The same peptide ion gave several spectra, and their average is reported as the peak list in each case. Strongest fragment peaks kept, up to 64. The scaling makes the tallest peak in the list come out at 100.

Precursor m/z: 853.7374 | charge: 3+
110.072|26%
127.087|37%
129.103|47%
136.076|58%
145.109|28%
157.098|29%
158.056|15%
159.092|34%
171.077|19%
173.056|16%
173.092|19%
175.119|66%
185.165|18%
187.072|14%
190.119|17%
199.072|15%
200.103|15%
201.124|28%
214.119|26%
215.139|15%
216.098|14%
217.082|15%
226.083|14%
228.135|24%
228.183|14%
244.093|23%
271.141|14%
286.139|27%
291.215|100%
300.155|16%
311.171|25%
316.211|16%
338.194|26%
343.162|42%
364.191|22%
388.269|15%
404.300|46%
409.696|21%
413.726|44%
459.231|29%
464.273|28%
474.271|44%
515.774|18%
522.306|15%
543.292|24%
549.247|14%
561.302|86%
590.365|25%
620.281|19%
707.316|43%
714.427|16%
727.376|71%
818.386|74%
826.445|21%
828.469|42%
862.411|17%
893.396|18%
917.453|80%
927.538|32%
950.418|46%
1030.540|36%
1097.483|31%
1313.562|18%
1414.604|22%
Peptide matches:
#1 [iTRAQ4plex]-ITDSPC[Carbamidomethyl]VLVTSEFGW[Oxidation]SANMER - 0.90
PTMs: an iTRAQ 4-plex tag on the N-terminus, carbamidomethylation on C6 and oxidation on W15
Elemental formula: C107[13C]3H171N28[15N]O37S2
Order not fixed by the main ion series: I1-D3, P5-C6, V9-W15, N18-E20
Ion assignments: 175.119 -> y1 +R | 549.247 -> y4 +NME | 620.281 -> y5 +A | 707.316 -> y6 +S | 474.271 -> b3 +[iTRAQ4plex]-ITD | 561.302 -> b4 +S | 818.386 -> b6 +PC[Carbamidomethyl] | 917.453 -> b7 +V | 1030.540 -> b8 +L | 862.411 -> y15-H2O 2+ | 543.292 -> b4-H2O | 159.092 -> immonium W | 145.109 -> intact tag

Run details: The sample originates from Plasmodium falciparum. MS2 fragmentation method: HCD.